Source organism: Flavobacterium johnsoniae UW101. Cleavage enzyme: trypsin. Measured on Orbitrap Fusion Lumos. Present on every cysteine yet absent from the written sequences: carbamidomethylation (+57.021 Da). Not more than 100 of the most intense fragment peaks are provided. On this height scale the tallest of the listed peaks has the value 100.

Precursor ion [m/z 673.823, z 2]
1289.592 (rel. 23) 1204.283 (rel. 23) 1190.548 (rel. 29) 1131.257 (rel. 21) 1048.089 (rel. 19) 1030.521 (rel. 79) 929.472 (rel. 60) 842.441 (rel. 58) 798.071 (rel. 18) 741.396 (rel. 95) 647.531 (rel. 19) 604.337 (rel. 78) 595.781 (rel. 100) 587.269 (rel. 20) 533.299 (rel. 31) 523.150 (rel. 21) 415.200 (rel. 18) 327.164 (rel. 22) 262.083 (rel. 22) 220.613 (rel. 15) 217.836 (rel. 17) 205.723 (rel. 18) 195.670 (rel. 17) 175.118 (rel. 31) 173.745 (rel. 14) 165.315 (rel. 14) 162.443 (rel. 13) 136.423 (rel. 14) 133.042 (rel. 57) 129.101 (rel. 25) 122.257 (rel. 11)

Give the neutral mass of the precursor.
1345.631 Da, which is the difference m/z − 1.00728 multiplied by 2.

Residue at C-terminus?
Arginine, symbol R.

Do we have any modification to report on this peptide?
No modification to report.

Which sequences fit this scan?
GVCTSTHATASVR
Estimated confidence: 99%

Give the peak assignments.
595.781 = y11 2+; 741.396 = y7; 1030.521 = y10; 604.337 = y6; 929.472 = y9; 842.441 = y8; 133.042 = immonium C(cam); 175.118 = y1; 533.299 = y5; 1190.548 = y11; 129.101 = a2; 262.083 = int CT; 587.269 = y11-NH3 2+

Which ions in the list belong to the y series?
y1, y5, y6, y7, y8, y9, y10 and y11.

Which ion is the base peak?
Peak m/z 595.781 -> y11 2+: the last 11 residues (CTSTHATASVR), charge 2+.